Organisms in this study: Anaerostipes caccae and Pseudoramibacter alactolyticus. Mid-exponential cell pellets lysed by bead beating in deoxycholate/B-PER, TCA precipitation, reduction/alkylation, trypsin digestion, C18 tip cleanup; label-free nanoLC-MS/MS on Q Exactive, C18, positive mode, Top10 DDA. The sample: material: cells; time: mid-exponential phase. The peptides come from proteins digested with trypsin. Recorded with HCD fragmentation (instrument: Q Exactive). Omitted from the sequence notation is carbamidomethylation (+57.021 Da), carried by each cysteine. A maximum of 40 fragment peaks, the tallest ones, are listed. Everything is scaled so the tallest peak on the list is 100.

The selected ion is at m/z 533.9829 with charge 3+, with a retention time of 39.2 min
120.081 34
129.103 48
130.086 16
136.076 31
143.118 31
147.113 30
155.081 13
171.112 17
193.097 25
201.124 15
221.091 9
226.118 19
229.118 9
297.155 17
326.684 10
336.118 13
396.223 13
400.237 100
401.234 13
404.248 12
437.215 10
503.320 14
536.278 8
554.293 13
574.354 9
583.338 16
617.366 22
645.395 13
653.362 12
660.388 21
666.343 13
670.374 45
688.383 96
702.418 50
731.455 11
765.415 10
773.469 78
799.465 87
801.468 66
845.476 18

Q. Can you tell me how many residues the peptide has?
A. The peptide is 16 residues long.

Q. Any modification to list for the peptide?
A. No modification to report.

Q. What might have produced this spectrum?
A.
#1 RIMLSSLPGAAVSAVK (0.99)

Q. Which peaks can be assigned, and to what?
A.
- y1-18, 129.103
- y1-17, 130.086
- int(AV-28), 143.118
- y1, 147.113
- int(PG), 155.081
- int(AV), 171.112
- b3^2, 201.124
- int(PGA), 226.118
- int(PGAA), 297.155
- int(PGAAV), 396.223
- y9^2, 400.237
- b3, 401.234
- y4, 404.248
- y5, 503.320
- y6, 574.354
- b5-18, 583.338
- y7, 645.395
- a6, 660.388
- b6-18, 670.374
- b6, 688.383
- y8, 702.418
- a7, 773.469
- y9, 799.465
- b7, 801.468

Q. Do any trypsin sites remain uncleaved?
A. n = 1; after R1.